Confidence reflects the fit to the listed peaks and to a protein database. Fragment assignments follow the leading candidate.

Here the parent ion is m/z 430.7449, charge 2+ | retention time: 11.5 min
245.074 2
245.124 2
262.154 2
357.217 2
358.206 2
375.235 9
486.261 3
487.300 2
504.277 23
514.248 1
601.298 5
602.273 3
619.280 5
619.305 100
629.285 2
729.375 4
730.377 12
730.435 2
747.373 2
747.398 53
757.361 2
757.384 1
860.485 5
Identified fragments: 262.154 -> y2 +SR, 375.235 -> y3 +L, 504.277 -> y4 +E, 619.305 -> y5 +D, 747.398 -> y6 +K, 357.217 -> b3 +IKD, 486.261 -> b4 +E, 245.124 -> y2-NH3, 358.206 -> y3-NH3, 601.298 -> y5-H2O, 602.273 -> y5-NH3, 730.377 -> y6-NH3, 860.485 -> p, 245.074 -> internal DE
Ranked matches:
  IKDELSR, 99%
Modified residues: none | Monoisotopic mass: 859.4763 Da | Precursor mass error: -1.3 ppm | Share of listed intensity explained: 91% | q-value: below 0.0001 | Protein's organism: Caulobacter vibrioides | Precursor neutral mass: 859.475 Da | Stretches of unproven order: S6-R7

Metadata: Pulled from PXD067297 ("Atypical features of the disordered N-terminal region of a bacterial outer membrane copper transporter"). Organism: Caulobacter vibrioides NA1000. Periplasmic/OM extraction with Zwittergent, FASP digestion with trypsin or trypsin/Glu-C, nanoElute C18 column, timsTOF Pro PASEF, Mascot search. The sample: strain: NA1000; medium: PYE. The proteins underwent trypsin digestion. Acquisition instrument: timsTOF Pro.